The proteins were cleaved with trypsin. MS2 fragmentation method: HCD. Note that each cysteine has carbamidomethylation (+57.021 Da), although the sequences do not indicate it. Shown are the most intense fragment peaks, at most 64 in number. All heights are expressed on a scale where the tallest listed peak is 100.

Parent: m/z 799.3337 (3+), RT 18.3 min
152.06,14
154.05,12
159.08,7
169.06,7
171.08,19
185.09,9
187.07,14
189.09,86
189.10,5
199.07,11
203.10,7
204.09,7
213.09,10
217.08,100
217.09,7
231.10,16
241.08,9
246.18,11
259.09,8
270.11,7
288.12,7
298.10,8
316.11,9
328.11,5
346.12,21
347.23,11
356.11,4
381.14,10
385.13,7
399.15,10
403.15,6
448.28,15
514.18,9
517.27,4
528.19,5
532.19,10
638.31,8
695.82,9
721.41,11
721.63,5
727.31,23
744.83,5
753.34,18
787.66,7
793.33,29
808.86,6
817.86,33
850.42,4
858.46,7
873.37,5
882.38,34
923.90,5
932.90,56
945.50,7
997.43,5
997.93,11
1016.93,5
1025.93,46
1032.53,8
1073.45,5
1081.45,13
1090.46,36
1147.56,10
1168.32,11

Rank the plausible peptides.
* SEEGETEEDDQDSSHSSVTTVK (prob. 99%)

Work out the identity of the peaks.
246.18 y(2), 347.23 y(3), 448.28 y(4), 721.41 y(7), 858.46 y(8), 945.50 y(9), 1032.53 y(10), 1147.56 y(11), 638.31 y(12)(2+), 695.82 y(13)(2+), 753.34 y(14)(2+), 817.86 y(15)(2+), 882.38 y(16)(2+), 932.90 y(17)(2+), 997.43 y(18)(2+), 1025.93 y(19)(2+), 1090.46 y(20)(2+), 727.31 y(20)(3+), 217.08 b(2), 346.12 b(3), 403.15 b(4), 532.19 b(5), 744.83 y(14)-NH3(2+), 808.86 y(15)-H2O(2+), 873.37 y(16)-H2O(2+), 923.90 y(17)-H2O(2+), 1016.93 y(19)-H2O(2+), 1081.45 y(20)-H2O(2+), 199.07 b(2)-H2O, 328.11 b(3)-H2O, 385.13 b(4)-H2O, 514.18 b(5)-H2O, 189.09 a(2), 793.33 p-H2O(3+), 159.08 internal EG-CO, 169.06 internal EG-H2O, 185.09 internal TT-H2O, 187.07 internal EG, 203.10 internal TT, 213.09 internal ET-H2O, 231.10 internal ET, 241.08 internal EE-H2O, 259.09 internal EE, 270.11 internal GET-H2O, 288.12 internal GET, 298.10 internal EEG-H2O, 316.11 internal EEG, 997.93 y(18)(2+) M+1